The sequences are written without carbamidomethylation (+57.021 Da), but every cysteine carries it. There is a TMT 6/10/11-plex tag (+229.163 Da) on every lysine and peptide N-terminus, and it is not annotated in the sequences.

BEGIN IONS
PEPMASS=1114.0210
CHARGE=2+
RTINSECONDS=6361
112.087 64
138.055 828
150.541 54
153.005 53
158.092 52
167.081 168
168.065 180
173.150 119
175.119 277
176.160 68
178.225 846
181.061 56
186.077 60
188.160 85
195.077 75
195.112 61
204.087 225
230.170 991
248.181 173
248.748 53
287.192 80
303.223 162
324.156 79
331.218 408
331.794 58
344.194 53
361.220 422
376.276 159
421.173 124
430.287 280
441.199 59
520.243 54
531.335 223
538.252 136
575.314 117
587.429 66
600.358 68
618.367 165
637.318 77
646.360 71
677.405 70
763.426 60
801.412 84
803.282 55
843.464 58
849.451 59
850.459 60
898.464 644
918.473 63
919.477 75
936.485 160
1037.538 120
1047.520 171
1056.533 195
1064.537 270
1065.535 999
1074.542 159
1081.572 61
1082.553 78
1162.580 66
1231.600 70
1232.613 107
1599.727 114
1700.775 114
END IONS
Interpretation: TVTSSGSSEPS[+79.9663]PPEVDVSR 0.99
PTMs: phosphorylation on S11; Molecular formula: C86[13C]4H149N23[15N]O39P; Calculated monoisotopic mass: 2226.0256 Da; Precursor error: +0.8 ppm; Matched intensity: 57%; Cleavages seen: 13 of 18; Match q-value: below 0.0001; From protein: F-box only protein 38 (Fbxo38, Q8BMI0); Taxon: Mus musculus; Precursor neutral mass: 2226.027 Da; Residues whose order the peaks leave open: S5-S7, P13-E14, V15-D16, V17-S18
Identified fragments:
1065.535  b9
230.170  cleaved tag
898.464  y8
361.220  y3
331.218  b1
430.287  b2
175.119  y1
1064.537  y10-H3PO4
531.335  b3
1047.520  b9-H2O
618.367  b4
303.223  a1
936.485  b8
538.252  internal-PPEVD
1037.538  a9
575.314  y5
801.412  y7
324.156  internal-PPE
637.318  internal-PPEVDV
1231.600  b11-H3PO4
600.358  b4-H2O
1162.580  b10
112.087  immonium R-NH3
918.473  b8-H2O
195.112  internal-PP
850.459  b7 M+1
849.451  b7
441.199  internal-PEVD
344.194  y3-NH3
158.092  y1-NH3

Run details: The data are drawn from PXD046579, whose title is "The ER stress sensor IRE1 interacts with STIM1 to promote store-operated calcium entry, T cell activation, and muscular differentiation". Taxonomy: Mus musculus. Conditions of this sample: strain: mouse embryonic fibroblasts; material: cells; medium: 25 mM glucose medium; extract: Fe-NTA phosphopeptide enrichment; mixed genotypes: IRE1 knockout and IRE1 knockout with IRE1-HA re-expression. Cleaved with trypsin. The instrument in this experiment was Orbitrap Fusion Lumos; ions were fragmented by HCD.